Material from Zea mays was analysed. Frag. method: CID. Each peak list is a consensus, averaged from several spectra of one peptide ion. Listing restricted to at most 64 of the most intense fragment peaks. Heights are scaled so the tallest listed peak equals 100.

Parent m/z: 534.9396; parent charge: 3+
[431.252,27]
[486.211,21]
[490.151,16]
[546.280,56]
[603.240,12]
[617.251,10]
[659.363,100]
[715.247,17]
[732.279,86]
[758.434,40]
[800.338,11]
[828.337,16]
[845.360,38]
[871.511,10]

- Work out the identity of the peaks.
  * 431.252 = y4
* 486.211 = b4
* 490.151 = internal NEMD
* 546.280 = y5
* 617.251 = b5
* 659.363 = y6
* 715.247 = b6-NH3
* 732.279 = b6
* 758.434 = y7
* 828.337 = b7-NH3
* 845.360 = b7
* 871.511 = y8

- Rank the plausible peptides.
  LENEMDIVLDAVNK
Conf.: 0.99

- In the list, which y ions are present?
  y4, y5, y6, y7 and y8.

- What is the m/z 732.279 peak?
  The peak at m/z 732.279 is b6: the first 6 residues (LENEMD), charge 1+.

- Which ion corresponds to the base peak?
  The peak at m/z 659.363 is y6: the last 6 residues (LDAVNK), charge 1+.